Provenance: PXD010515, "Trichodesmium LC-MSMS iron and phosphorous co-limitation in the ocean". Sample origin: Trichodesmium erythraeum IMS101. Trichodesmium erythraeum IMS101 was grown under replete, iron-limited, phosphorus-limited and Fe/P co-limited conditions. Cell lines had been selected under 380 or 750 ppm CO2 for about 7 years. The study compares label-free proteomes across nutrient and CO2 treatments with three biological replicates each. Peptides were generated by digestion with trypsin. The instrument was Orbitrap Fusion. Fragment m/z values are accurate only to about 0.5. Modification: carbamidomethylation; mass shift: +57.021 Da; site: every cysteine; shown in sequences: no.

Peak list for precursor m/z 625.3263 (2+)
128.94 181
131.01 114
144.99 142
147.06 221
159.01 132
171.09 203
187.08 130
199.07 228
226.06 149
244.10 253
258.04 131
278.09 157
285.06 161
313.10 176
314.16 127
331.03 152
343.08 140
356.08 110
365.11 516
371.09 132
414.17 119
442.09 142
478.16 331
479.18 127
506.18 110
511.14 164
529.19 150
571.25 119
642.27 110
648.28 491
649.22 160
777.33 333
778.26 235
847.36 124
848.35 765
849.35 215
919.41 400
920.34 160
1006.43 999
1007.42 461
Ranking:
#1 SGVSAAEGLLSMK	99%
Modifications: none; Molecular formula: C52H92N14O19S; Calculated monoisotopic mass: 1248.6384 Da; Error: -0.3 ppm; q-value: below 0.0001; Observed mass: 1248.638 Da
Annotation: 128.94 [y(1)-H2O]; 144.99 [b(2)]; 147.06 [y(1)]; 226.06 [b(3)-H2O]; 244.10 [b(3)]; 278.09 [y(2)]; 313.10 [b(4)-H2O]; 331.03 [b(4)]; 365.11 [y(3)]; 478.16 [y(4)]; 479.18 [y(4) isotope]; 648.28 [y(6)]; 649.22 [y(6) isotope]; 777.33 [y(7)]; 848.35 [y(8)]; 849.35 [y(8) isotope]; 919.41 [y(9)]; 920.34 [y(9) isotope]; 1006.43 [y(10)]; 1007.42 [y(10) isotope]